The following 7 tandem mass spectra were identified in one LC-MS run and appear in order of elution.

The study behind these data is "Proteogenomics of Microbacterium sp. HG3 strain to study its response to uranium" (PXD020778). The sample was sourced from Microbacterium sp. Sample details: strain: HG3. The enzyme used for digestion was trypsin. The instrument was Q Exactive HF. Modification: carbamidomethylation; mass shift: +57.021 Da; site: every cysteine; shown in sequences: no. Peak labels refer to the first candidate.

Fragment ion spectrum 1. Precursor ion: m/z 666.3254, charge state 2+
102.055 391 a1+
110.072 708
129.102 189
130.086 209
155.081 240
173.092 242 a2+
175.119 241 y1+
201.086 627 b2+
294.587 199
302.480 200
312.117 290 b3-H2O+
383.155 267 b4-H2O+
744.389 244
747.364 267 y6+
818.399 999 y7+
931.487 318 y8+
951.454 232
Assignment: EAEALAETDQVR (fairly confident)
Formula: C54H90N16O23 | Explained intensity: 62% | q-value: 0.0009 | Measured neutral mass: 1330.636 Da

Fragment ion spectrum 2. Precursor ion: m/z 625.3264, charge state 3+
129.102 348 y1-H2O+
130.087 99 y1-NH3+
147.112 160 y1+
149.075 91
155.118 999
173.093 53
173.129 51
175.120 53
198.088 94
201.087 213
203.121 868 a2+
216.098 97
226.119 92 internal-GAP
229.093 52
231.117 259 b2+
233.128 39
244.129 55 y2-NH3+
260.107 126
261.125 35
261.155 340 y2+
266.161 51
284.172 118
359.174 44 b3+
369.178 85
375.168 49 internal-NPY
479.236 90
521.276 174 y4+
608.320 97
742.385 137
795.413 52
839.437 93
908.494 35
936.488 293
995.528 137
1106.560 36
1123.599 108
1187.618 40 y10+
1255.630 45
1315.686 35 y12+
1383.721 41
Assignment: VMQSLGAPRPTTNPYNK (fairly confident)
Formula: C81H132N24O25S | Explained intensity: 44% | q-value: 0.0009 | Measured neutral mass: 1872.957 Da

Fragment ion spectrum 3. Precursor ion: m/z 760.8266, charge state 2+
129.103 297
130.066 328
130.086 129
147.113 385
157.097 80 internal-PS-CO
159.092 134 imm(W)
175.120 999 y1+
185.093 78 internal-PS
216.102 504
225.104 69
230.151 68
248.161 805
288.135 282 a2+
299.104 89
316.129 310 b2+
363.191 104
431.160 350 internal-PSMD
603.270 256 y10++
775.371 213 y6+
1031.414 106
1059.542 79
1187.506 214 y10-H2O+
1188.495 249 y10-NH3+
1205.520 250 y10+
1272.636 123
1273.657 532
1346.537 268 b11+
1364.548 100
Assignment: WEPSMDEAERDR (fairly confident)
Formula: C62H93N19O24S | Explained intensity: 50% | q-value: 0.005 | Measured neutral mass: 1519.639 Da

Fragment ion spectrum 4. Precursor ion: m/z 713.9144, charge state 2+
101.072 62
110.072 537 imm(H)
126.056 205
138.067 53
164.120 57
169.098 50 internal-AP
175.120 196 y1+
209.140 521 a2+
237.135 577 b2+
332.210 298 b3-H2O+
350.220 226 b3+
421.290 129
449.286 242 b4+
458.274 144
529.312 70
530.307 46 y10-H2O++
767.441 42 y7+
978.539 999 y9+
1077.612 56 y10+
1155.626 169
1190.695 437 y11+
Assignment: HVLVPNPIAPVDR (fairly confident)
Formula: C65H107N19O17 | Explained intensity: 83% | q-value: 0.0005 | Measured neutral mass: 1425.814 Da

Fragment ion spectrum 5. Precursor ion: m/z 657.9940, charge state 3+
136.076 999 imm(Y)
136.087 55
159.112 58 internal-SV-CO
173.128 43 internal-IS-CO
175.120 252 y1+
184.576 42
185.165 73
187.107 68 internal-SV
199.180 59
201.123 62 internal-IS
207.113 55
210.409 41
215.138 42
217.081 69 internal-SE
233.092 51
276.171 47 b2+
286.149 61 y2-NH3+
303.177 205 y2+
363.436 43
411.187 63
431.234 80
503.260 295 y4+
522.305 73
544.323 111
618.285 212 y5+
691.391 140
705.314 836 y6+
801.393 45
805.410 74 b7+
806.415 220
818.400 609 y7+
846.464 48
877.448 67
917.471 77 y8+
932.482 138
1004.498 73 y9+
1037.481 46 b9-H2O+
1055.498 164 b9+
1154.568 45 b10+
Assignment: FKEISEAYSVLSDAEQR (confident)
Formula: C86H134N22O31 | Explained intensity: 75% | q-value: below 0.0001 | Measured neutral mass: 1970.960 Da

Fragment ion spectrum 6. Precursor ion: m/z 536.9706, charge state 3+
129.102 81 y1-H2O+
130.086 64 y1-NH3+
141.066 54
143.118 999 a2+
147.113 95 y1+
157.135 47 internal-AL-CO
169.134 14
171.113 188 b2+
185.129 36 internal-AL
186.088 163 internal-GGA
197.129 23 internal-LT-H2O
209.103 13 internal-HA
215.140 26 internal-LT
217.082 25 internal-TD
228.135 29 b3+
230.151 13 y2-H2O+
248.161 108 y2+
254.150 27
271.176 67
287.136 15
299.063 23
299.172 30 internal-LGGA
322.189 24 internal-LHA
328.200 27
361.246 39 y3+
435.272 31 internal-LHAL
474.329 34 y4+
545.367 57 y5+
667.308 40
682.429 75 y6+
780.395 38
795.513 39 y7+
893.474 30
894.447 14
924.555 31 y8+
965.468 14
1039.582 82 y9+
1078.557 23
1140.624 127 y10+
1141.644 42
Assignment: GLGGALTDELHALLTK (confident)
Formula: C71H121N19O23 | Explained intensity: 85% | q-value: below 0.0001 | Measured neutral mass: 1607.890 Da

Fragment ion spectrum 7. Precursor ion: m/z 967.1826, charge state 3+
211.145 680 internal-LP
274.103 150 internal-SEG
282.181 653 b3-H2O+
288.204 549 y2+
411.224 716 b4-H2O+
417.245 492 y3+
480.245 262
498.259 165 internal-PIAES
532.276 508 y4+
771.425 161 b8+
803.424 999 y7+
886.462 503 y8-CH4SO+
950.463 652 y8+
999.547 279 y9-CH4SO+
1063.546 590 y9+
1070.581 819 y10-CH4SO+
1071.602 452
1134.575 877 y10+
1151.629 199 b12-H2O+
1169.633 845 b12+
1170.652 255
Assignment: LVSEGTLAGDILPIAESVAIM[Oxidation]GTLDEIR (fairly confident)
Formula: C126H215N31O44S | Explained intensity: 91% | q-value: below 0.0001 | Measured neutral mass: 2898.526 Da